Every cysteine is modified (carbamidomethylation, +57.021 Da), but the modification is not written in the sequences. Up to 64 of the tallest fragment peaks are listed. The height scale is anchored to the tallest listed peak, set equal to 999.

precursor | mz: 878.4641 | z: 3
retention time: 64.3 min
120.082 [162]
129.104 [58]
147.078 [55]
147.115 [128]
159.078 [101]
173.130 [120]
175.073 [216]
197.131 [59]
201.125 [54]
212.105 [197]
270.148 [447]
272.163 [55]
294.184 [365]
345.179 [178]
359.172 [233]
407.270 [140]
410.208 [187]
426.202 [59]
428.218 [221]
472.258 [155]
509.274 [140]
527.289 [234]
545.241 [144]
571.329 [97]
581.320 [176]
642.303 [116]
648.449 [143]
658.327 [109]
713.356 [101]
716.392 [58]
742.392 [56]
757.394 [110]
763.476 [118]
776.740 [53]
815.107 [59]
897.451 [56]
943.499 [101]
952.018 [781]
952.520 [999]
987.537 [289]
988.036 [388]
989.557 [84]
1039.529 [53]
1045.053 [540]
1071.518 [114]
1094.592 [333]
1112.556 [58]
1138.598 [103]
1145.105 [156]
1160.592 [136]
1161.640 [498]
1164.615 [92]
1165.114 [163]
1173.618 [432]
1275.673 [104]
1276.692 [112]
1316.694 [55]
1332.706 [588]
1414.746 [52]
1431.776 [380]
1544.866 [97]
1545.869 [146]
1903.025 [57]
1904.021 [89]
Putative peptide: SSLGTVDAPNFIVGNPWDDKLIFK - confident, 99%
Modifications: none
Theoretical neutral mass: 2632.3537 Da
Cleavages seen: 17 of 23
Source protein: Mitotic checkpoint serine/threonine-protein kinase BUB1 (BUB1, O43683)
Residues: 726-749
Species: Homo sapiens
Ions assigned:
120.082 [162] immonium F
129.104 [58] y1-18
147.078 [55] a2
147.115 [128] y1
159.078 [101] internal-GT
173.130 [120] internal-SL-28
175.073 [216] b2
197.131 [59] none
201.125 [54] internal-SL
212.105 [197] internal-PN
270.148 [447] b3-18
272.163 [55] internal-LGT
294.184 [365] y2
345.179 [178] b4
359.172 [233] internal-PNF
407.270 [140] y3
410.208 [187] none
426.202 [59] none
428.218 [221] b5-18
472.258 [155] internal-PNFI
509.274 [140] none
527.289 [234] b6-18
545.241 [144] internal-WDDK
571.329 [97] internal-PNFIV
581.320 [176] y9^2
642.303 [116] none
648.449 [143] y5
658.327 [109] none
713.356 [101] b8-18
716.392 [58] y12^2
742.392 [56] none
757.394 [110] none
763.476 [118] y6
776.740 [53] none
815.107 [59] none
897.451 [56] none
943.499 [101] y16-17^2
952.018 [781] y16^2
952.520 [999] y16^2 iso1
987.537 [289] y17^2
988.036 [388] y17^2 iso1
989.557 [84] none
1039.529 [53] none
1045.053 [540] y18^2
1071.518 [114] b11-18
1094.592 [333] y19^2
1112.556 [58] none
1138.598 [103] none
1145.105 [156] y20^2
1160.592 [136] none
1161.640 [498] y9
1164.615 [92] y21-18^2
1165.114 [163] y21-17^2
1173.618 [432] y21^2
1275.673 [104] y10
1276.692 [112] none
1316.694 [55] none
1332.706 [588] y11
1414.746 [52] y12-17
1431.776 [380] y12
1544.866 [97] y13
1545.869 [146] y13 iso1
1903.025 [57] y16
1904.021 [89] y16 iso1

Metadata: Derived from Homo sapiens. Fragment ions were generated by HCD.